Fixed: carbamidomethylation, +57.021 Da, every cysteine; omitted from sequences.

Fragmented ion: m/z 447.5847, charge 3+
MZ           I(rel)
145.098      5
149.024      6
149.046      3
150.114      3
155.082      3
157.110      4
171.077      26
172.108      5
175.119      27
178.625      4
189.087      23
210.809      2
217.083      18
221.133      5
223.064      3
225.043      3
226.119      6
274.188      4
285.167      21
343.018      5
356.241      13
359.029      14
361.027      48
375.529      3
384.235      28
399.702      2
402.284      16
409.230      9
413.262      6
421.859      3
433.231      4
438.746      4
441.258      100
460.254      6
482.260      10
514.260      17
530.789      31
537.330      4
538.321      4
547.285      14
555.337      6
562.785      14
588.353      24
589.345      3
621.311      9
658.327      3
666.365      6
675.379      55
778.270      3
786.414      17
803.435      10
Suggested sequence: RQVGPQSGEVRK
Match confidence: 0.99
Modifications: none | Calculated monoisotopic mass: 1339.7320 Da | Mass error: +0.2 ppm | Share of listed intensity explained: 47% | From protein: Methyl-CpG-binding domain protein 1 (MBD1, Q9UIS9) | Protein positions: 98-109 | Precursor neutral mass: 1339.732 Da | Order not fixed by the main ion series: R1-Q2, G8-E9, V10-K12
Assignments: 402.284: y_3, 588.353: y_5, 675.379: y_6, 803.435: y_7, 285.167: b_2, 384.235: b_3, 441.258: b_4, 221.133: b_4^2, 666.365: b_6, 786.414: y_7-NH3, 356.241: a_3, 413.262: a_4, 155.082: int GP, 226.119: int PQ

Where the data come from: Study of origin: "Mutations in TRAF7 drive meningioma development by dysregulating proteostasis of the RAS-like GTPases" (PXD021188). The sample originates from Homo sapiens. Digestion enzyme: trypsin. The measurements were made on Q Exactive HF.